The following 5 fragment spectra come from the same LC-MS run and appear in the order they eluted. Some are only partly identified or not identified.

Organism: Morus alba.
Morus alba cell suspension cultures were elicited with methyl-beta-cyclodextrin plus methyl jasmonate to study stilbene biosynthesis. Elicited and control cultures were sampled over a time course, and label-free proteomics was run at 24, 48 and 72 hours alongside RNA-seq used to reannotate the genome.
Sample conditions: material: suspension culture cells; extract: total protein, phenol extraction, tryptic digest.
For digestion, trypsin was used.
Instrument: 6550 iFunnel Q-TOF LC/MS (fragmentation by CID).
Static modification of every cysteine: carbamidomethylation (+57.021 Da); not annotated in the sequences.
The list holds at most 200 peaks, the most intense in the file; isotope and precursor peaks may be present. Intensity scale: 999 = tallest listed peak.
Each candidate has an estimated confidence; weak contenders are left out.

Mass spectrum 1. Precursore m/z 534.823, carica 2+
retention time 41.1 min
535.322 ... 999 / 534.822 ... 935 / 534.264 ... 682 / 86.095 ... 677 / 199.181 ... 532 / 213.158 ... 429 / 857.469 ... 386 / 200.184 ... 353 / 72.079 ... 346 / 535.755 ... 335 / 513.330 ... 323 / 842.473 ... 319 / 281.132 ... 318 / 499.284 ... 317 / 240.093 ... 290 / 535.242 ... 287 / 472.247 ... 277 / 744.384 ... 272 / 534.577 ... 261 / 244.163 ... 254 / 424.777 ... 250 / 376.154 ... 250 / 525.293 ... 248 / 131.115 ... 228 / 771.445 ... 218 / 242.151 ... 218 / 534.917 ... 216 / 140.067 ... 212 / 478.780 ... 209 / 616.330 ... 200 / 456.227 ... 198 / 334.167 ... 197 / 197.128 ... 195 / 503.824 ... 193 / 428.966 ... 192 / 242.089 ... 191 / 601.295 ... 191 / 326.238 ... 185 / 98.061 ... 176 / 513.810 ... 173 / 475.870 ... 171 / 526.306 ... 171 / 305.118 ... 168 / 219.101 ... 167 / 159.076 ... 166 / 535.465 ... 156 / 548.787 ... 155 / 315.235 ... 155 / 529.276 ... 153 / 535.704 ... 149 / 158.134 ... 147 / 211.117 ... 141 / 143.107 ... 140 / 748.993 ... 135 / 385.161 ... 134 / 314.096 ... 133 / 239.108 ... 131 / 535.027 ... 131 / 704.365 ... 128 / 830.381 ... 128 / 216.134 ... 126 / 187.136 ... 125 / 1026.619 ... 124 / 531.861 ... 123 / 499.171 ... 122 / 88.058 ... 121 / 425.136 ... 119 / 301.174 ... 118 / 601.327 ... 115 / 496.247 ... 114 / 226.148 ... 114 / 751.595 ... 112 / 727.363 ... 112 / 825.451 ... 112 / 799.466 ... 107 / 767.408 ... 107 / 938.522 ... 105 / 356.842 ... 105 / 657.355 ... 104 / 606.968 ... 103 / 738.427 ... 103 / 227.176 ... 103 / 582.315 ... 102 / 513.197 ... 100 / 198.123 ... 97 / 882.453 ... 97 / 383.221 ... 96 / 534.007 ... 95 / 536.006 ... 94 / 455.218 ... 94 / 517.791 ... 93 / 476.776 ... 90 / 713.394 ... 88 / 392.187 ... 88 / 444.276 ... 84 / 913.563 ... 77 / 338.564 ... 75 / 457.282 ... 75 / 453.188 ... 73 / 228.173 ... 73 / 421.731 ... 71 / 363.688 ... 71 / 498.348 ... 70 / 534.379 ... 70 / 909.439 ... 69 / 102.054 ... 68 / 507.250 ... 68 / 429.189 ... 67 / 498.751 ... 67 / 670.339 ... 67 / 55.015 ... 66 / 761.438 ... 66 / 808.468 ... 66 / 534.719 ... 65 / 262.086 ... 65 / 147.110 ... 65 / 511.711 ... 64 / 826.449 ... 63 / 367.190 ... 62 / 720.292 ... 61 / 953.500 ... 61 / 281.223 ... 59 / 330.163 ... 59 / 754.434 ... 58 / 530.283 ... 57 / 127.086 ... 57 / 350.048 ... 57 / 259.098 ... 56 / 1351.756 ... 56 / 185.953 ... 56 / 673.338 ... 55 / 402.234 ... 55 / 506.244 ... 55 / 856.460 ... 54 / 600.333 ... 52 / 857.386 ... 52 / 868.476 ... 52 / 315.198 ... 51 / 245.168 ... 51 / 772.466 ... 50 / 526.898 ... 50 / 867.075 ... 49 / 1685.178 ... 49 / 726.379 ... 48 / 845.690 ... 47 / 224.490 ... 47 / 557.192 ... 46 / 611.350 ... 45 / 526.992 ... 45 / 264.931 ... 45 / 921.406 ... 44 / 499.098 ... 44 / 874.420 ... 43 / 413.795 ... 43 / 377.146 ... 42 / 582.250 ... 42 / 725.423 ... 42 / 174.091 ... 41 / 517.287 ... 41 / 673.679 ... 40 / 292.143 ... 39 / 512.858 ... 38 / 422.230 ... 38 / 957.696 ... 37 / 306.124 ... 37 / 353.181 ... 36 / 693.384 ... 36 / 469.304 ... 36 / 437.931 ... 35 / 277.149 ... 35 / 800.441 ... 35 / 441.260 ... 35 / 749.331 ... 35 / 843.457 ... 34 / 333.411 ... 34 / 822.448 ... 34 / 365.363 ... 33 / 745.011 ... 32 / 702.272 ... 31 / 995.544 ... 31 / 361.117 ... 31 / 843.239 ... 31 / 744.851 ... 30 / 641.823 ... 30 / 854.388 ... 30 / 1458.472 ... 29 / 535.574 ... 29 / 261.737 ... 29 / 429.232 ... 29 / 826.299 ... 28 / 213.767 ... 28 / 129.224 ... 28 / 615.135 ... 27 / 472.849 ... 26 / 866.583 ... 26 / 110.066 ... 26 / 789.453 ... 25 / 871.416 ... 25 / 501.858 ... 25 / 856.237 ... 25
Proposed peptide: unidentified

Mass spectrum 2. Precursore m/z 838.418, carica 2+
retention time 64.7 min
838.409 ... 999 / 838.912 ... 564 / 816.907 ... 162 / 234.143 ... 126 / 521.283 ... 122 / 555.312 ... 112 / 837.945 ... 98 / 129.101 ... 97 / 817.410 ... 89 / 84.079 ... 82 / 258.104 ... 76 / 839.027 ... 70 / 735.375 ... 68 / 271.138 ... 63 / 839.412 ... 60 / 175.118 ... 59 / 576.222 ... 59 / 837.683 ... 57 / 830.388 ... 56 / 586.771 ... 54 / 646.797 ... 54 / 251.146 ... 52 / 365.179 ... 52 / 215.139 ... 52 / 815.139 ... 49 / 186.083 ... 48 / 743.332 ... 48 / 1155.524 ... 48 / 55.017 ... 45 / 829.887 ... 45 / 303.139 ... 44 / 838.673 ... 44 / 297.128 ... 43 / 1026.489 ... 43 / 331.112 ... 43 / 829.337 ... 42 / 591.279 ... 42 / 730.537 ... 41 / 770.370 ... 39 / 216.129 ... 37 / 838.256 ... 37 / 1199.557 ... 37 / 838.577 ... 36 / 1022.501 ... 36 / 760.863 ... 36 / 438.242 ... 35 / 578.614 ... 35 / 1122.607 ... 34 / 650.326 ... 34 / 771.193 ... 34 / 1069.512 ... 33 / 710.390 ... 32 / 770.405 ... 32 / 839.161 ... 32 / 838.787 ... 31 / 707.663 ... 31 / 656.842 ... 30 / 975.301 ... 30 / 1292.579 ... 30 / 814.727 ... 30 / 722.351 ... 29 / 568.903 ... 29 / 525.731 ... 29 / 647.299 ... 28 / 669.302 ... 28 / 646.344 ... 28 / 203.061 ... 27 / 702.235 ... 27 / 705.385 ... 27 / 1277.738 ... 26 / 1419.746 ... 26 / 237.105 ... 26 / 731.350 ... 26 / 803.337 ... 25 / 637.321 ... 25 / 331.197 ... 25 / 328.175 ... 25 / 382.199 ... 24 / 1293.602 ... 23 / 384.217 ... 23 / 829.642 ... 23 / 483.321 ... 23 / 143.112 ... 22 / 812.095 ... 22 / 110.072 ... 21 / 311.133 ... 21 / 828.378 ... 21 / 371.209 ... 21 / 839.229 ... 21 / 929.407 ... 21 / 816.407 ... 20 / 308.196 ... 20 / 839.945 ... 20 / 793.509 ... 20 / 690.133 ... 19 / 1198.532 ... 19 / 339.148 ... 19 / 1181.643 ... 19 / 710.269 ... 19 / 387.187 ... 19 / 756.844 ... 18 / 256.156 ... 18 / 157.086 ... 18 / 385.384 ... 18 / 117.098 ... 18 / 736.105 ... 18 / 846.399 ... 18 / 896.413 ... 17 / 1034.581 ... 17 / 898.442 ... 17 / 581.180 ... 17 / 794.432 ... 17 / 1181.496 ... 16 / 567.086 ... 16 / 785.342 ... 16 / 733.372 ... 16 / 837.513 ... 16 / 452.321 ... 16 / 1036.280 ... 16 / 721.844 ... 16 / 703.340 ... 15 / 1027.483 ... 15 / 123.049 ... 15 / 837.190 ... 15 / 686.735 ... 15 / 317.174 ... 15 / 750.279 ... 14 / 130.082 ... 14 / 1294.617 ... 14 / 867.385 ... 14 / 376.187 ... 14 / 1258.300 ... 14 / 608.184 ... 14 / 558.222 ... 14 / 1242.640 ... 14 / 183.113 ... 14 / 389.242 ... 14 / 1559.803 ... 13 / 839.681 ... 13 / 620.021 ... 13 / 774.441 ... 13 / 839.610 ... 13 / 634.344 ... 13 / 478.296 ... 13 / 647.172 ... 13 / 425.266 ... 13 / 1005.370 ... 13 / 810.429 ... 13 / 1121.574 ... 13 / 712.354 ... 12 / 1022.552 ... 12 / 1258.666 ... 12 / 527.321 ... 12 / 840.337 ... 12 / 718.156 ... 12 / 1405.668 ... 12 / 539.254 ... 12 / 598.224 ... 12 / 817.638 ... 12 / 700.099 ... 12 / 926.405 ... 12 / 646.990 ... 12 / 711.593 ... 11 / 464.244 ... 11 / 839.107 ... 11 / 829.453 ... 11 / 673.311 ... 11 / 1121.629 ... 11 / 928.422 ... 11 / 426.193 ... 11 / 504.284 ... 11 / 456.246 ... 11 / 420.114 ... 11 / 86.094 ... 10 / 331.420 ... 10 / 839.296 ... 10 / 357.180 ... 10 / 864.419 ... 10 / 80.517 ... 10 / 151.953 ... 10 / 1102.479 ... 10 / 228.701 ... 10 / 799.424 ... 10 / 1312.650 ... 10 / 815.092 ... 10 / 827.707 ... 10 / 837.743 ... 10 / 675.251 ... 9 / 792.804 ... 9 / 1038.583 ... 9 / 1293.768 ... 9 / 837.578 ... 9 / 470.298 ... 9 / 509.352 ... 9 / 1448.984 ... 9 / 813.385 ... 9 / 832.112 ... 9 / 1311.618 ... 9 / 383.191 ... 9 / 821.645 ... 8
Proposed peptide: [Carbamyl]-LNIHEYQGAELMSK
Probability: 85%
Modified residues: carbamylation on the N-terminus; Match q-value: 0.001; Order taken from the database: L1-N2, G8-A9, S13-K14
Peak annotations: Imm-K-NH3 at 84.079, Imm-L/I at 86.094, Imm-H at 110.072, a1 at 129.101, y2-H2O at 216.129, y2 at 234.143, GAE internal at 258.104, b2 at 271.138, y3 at 365.179, b3 at 384.217, b4 at 521.283, HEYQ internal at 558.222, y11^2 at 646.797, y11^2 iso1 at 647.299, b5 at 650.326, y12^2 at 703.340, b12^2 at 721.844, y7 at 735.375, b13-NH3^2 at 756.844, b6 at 813.385, precursor-NH3^2 at 829.887, precursor-NH3^2 iso1 at 830.388, y8-NH3 at 846.399, y9 at 1026.489, y9 iso1 at 1027.483, b9 at 1069.512, y10 at 1155.524, b10-NH3 at 1181.496, b10 at 1198.532, y11 at 1292.579, b11-H2O at 1293.602, b11 at 1311.618, y12 at 1405.668

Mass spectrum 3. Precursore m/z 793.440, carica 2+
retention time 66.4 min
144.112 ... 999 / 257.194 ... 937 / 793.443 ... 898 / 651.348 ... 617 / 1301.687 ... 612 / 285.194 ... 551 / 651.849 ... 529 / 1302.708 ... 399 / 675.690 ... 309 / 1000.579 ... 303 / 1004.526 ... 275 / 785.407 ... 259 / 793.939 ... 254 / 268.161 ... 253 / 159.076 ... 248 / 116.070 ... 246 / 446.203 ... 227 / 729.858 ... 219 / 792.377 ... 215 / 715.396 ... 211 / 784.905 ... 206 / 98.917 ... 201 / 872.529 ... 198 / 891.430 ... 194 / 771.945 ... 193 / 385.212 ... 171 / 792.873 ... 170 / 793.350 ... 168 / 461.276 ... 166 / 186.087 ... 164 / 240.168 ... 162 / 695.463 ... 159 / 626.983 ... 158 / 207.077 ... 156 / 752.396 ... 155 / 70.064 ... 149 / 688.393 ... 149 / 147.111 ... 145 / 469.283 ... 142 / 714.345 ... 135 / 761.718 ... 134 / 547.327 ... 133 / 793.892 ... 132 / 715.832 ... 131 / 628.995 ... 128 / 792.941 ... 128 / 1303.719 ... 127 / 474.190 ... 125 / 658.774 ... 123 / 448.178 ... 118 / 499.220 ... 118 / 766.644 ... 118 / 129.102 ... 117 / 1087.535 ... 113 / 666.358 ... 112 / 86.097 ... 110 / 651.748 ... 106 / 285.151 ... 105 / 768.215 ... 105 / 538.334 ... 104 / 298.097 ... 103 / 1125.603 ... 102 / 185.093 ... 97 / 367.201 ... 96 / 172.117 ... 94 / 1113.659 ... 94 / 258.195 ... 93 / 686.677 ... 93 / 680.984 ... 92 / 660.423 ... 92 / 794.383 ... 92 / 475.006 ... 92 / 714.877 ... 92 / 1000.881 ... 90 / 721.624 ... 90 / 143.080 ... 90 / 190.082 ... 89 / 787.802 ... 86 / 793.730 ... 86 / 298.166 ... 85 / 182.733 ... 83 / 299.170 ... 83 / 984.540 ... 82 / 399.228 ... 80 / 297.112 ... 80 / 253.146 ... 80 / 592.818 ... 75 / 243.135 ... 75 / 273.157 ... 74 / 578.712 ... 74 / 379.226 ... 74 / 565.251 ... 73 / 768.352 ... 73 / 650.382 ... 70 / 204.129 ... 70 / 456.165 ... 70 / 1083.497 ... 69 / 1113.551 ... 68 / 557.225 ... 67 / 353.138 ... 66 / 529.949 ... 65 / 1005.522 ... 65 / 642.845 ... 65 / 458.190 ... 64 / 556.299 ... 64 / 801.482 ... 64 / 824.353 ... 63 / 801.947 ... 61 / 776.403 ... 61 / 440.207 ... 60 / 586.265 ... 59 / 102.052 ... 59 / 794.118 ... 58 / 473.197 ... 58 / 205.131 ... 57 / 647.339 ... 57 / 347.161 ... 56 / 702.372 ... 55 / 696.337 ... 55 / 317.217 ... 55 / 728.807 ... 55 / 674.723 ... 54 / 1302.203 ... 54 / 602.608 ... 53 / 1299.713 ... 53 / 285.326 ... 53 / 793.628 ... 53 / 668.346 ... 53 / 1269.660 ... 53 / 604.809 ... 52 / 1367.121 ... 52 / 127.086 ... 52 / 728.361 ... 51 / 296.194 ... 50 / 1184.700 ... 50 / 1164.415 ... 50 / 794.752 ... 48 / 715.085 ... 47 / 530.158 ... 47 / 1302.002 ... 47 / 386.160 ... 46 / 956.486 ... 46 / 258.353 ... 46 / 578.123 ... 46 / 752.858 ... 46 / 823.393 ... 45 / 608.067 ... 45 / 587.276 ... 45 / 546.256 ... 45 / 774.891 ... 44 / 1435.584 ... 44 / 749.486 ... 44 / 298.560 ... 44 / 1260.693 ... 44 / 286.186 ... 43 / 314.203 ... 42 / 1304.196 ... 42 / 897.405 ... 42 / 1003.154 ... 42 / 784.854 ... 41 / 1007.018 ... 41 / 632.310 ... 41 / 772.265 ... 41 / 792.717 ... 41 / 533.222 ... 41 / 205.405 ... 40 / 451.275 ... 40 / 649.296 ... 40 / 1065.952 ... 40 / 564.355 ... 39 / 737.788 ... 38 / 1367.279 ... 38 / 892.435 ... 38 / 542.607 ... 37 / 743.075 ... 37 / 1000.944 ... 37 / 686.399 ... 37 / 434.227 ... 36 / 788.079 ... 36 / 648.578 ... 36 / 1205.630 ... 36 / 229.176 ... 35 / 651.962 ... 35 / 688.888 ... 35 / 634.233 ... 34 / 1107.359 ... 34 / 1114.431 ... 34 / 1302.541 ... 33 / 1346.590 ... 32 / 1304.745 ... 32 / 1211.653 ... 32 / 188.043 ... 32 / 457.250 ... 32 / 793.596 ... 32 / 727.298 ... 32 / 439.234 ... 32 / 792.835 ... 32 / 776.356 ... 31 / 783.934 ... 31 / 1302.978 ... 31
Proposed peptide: no reliable match

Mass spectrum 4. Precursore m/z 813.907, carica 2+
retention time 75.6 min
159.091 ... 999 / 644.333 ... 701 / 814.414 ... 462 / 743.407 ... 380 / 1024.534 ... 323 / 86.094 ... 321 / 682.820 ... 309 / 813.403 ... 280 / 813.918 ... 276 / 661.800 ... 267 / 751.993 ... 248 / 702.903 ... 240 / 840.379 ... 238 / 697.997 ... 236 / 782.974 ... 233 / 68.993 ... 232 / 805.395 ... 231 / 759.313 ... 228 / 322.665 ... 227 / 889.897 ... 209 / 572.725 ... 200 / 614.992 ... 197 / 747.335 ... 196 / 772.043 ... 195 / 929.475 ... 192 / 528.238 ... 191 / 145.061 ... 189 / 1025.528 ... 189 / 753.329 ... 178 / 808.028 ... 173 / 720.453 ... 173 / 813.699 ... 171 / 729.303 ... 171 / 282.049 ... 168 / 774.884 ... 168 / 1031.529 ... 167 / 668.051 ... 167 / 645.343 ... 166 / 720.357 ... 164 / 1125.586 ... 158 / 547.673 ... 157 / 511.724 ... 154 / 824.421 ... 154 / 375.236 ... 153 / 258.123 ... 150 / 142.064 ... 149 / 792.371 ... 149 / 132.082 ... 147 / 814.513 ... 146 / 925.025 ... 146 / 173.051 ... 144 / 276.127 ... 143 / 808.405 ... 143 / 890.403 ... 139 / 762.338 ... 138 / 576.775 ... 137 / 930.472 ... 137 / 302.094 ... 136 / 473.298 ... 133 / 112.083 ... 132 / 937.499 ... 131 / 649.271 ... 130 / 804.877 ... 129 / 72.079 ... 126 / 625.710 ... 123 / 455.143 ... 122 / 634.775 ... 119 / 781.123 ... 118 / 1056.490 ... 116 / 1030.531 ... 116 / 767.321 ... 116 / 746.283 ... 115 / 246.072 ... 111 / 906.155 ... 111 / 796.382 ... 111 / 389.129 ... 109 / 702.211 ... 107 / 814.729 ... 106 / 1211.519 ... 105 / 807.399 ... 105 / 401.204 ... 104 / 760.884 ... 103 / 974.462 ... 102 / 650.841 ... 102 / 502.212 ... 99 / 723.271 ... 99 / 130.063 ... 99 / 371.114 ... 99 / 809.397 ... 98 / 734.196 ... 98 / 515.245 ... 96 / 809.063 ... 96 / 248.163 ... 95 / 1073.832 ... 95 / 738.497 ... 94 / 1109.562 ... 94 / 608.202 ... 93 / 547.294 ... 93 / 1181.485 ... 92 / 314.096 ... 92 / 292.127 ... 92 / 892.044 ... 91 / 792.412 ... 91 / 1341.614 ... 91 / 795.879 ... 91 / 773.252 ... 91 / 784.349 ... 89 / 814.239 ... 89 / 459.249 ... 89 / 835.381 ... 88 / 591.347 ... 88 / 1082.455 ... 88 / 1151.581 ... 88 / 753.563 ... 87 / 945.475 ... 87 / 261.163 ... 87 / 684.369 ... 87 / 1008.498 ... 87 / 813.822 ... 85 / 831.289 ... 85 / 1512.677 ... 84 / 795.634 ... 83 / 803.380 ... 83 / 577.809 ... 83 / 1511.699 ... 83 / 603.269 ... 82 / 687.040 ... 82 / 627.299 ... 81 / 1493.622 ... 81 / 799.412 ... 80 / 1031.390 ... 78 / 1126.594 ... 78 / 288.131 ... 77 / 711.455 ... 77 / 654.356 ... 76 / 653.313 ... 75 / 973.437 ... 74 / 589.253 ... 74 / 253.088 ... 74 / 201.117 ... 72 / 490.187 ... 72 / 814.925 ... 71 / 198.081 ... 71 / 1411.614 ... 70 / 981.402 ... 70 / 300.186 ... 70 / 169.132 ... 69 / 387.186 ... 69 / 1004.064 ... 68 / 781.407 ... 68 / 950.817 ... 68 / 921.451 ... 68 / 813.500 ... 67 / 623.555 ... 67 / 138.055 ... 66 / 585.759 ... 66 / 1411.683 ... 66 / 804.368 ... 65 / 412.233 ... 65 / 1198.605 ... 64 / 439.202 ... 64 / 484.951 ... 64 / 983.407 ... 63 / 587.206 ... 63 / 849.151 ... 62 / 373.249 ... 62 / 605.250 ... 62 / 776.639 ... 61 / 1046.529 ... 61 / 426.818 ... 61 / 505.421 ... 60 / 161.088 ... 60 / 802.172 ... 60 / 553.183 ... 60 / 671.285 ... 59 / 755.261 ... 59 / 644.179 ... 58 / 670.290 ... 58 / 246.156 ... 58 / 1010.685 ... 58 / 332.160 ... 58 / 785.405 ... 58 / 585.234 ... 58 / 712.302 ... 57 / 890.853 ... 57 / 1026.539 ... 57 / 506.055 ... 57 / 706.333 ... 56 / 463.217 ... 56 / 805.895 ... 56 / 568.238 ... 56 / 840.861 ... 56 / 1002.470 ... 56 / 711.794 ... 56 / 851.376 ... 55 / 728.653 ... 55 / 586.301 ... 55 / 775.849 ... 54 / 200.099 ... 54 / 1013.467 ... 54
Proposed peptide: SGDELTSLK[Carbamyl]DYVTR
Probability: 40%
Peak annotations: Imm-V at 72.079, Imm-L/I at 86.094, b2 at 145.061, b4-H2O at 371.114, y3 at 375.236, b4 at 389.129, b5 at 502.212, b6 at 603.269, y5 at 653.313, y11^2 at 684.369, b8 at 803.380, precursor-NH3^2 at 805.395, precursor-NH3^2 iso1 at 805.895, y6-NH3 at 807.399, y6 at 824.421, y7 at 937.499, b9 at 974.462, y8 at 1024.534, y9 at 1125.586, y9 iso1 at 1126.594

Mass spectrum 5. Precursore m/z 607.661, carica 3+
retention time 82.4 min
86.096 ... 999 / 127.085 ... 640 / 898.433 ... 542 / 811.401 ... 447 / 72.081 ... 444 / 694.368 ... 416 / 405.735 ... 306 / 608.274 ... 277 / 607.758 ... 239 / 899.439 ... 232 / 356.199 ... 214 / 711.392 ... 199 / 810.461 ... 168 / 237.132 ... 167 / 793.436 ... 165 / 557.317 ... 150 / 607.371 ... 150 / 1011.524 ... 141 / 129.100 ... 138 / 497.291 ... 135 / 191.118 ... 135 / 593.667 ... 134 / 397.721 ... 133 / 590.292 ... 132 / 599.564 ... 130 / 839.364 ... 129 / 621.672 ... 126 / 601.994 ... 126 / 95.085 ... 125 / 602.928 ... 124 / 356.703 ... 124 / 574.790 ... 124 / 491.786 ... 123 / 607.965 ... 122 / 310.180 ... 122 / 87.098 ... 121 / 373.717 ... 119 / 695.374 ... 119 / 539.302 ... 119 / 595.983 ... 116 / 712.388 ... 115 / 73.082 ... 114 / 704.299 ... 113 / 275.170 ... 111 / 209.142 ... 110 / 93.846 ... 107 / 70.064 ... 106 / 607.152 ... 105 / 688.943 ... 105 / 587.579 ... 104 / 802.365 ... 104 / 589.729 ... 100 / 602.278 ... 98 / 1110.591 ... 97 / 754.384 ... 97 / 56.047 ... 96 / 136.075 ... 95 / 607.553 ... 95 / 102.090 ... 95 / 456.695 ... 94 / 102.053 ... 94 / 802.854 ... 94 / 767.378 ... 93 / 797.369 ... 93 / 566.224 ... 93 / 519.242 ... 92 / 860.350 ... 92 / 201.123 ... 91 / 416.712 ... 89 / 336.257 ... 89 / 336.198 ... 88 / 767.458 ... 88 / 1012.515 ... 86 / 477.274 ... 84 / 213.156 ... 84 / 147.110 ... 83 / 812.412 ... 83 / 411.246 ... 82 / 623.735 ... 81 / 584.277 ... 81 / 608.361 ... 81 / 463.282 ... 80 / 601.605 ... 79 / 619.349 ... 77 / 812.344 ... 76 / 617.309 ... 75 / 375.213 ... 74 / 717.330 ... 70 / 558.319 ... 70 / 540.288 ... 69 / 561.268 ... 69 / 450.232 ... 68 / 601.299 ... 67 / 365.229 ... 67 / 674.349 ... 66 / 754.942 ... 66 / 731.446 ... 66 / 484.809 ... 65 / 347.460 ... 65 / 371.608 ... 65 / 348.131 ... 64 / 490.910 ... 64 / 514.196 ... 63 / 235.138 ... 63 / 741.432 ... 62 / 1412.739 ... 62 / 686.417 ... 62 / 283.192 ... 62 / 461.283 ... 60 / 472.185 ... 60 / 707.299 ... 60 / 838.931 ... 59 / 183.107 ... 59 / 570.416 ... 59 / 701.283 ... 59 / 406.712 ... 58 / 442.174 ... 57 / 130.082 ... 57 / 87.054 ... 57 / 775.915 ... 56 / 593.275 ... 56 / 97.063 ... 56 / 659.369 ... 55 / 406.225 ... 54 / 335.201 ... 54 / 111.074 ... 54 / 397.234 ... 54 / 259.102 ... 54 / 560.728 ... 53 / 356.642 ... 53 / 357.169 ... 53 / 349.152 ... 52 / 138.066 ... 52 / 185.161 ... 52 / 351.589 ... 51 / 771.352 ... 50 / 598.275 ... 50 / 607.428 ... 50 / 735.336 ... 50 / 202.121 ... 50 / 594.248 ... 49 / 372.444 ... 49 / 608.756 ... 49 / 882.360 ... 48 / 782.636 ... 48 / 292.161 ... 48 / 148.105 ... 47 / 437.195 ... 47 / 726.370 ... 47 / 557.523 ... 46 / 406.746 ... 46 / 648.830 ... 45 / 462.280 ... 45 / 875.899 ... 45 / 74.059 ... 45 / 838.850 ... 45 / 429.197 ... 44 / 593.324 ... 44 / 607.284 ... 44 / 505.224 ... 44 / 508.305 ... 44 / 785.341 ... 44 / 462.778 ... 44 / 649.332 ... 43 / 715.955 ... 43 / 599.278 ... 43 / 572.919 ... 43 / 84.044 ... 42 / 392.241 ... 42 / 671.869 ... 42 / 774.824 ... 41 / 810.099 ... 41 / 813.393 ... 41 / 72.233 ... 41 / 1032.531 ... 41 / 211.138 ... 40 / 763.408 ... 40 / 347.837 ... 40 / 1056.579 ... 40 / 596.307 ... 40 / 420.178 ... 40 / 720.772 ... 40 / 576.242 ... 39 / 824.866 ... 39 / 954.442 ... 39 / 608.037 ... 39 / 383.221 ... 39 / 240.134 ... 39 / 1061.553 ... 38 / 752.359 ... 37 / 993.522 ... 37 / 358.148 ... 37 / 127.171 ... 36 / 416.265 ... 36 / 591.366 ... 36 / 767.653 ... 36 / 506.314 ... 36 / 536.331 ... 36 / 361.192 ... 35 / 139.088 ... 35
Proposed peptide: HVVFGK[Carbamyl]VLSGMDVVYK
Probability: 90%
Modified residues: carbamylation on K6; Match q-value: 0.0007; Order taken from the database: H1-V2, F4-G5, M11-D12
Peak annotations: Imm-V at 72.081, y1^2 at 74.059, Imm-L/I at 86.096, Imm-Y at 136.075, a2 at 209.142, b2 at 237.132, y2 at 310.180, b3 at 336.198, b6^2 at 356.199, b6^2 iso1 at 356.703, b7^2 at 405.735, b8^2 at 462.280, b8^2 iso1 at 462.778, y4 at 508.305, b5 at 540.288, precursor-NH3^3 at 601.994, b12-NH3^2 at 648.830, b12-NH3^2 iso1 at 649.332, b6-NH3 at 694.368, b6-NH3 iso1 at 695.374, b6 at 711.392, y6 at 754.384, b7-NH3 at 793.436, b7 at 810.461, y7 at 811.401, y7 iso1 at 812.412, y8 at 898.433, y8 iso1 at 899.439, y9-H2O at 993.522, y9 at 1011.524, y10 at 1110.591, b13 at 1412.739